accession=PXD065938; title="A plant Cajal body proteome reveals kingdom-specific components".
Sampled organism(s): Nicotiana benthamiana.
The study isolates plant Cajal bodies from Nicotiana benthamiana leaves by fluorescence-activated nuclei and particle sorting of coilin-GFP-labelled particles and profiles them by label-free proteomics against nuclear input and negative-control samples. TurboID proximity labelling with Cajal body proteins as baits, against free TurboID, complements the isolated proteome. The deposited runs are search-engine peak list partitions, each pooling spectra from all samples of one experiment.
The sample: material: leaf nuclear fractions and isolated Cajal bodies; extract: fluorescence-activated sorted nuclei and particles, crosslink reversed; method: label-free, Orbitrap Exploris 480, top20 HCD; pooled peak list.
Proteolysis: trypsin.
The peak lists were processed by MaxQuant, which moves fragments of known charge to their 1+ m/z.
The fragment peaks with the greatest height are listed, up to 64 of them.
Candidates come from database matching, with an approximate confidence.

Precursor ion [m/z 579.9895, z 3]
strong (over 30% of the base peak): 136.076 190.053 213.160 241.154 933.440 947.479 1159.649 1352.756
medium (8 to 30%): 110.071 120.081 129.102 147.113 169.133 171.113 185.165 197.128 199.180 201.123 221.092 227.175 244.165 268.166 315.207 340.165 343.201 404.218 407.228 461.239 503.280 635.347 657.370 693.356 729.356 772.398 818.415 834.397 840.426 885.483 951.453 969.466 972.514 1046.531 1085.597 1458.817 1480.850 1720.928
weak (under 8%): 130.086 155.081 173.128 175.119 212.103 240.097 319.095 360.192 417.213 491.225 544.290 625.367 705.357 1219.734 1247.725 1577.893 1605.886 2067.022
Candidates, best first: {"[Acetyl]-TNKPGILSLDIHYPK": 0.90}
PTMs: acetylation on the N-terminus
Explained intensity: 26%
Bonds covered: 11 of 14
Observed mass: 1736.947 Da
Residues the ladder does not order: T1-N2, P4-I6
Peak annotations: H immonium = 110.071, y1-18 = 129.102, y1-17 = 130.086, Y immonium = 136.076, y1 = 147.113, b2-18 = 240.097, y2 = 244.165, internal-PGI = 268.166, y3 = 407.228, y4 = 544.290, b6-18 = 635.347, y5 = 657.370, y6 = 772.398, y7 = 885.483, y8 = 972.514, y9 = 1085.597, y12 = 1352.756, y13 = 1480.850